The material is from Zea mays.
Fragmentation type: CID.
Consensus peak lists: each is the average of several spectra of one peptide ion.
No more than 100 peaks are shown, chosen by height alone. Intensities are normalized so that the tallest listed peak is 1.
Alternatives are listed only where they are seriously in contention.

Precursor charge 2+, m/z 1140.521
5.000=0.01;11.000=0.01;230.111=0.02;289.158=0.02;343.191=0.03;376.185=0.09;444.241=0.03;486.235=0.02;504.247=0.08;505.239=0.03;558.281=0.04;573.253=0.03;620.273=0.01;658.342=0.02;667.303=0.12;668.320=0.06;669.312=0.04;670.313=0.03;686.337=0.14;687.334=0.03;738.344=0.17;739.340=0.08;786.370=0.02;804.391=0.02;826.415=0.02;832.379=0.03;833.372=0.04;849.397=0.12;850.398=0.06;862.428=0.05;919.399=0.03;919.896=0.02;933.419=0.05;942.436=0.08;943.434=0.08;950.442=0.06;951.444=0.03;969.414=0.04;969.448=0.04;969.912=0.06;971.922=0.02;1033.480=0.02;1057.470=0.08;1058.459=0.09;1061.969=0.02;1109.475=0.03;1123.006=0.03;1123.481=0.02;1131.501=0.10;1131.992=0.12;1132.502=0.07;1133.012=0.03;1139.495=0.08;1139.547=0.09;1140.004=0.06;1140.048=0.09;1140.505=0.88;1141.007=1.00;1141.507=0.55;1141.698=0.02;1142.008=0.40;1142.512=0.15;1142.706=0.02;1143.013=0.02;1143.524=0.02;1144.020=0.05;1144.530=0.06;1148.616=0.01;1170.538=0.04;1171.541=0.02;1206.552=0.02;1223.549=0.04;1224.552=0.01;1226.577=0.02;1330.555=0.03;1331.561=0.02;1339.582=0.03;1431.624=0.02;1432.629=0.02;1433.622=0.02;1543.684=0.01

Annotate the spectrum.
precursor 2+ isotope	1141.007
precursor 2+	1140.505
precursor 2+ 2nd isotope	1141.507
precursor 2+ 3rd isotope	1142.008
y7	738.344
b7	686.337
y6	667.303
precursor-H2O 2+ isotope	1131.992
b8	849.397
precursor-H2O 2+	1131.501
y4	376.185
y10 isotope	1058.459
y5	504.247
y9	942.436
y7 isotope	739.340
y10	1057.470
y9 isotope	943.434
precursor-H2O 2+ 2nd isotope	1132.502
b9	950.442
b8 isotope	850.398
y17 2+ isotope	969.912
b7-H2O	668.320
b9-NH3	933.419
b6	558.281
y17 2+	969.414
b7-NH3	669.312
y11	1170.538
b11	1223.549
b5	444.241
b4	343.191
precursor-H2O 2+ 3rd isotope	1133.012
b7 isotope	687.334
b8-NH3	832.379
b9 isotope	951.444
b7-NH3 isotope	670.313
y12	1330.555
y11 isotope	1171.541
y12 isotope	1331.561
b3	230.111
y5-H2O	486.235
y13 2nd isotope	1433.622
y13 isotope	1432.629
y13	1431.624
b11-NH3	1206.552
y3	289.158
a7	658.342
b11 isotope	1224.552

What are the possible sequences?
  SAAITNQYTC[+57.0215]LDGFAYQSGGR [near certain]

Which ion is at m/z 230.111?
The peak at m/z 230.111 belongs to b3, i.e. the first 3 residues (SAA), charge 1+.

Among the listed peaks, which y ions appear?
y3, y4, y5, y6, y7, y9, y10, y11, y12, y13 and y17.

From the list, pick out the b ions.
b3, b4, b5, b6, b7, b8, b9 and b11.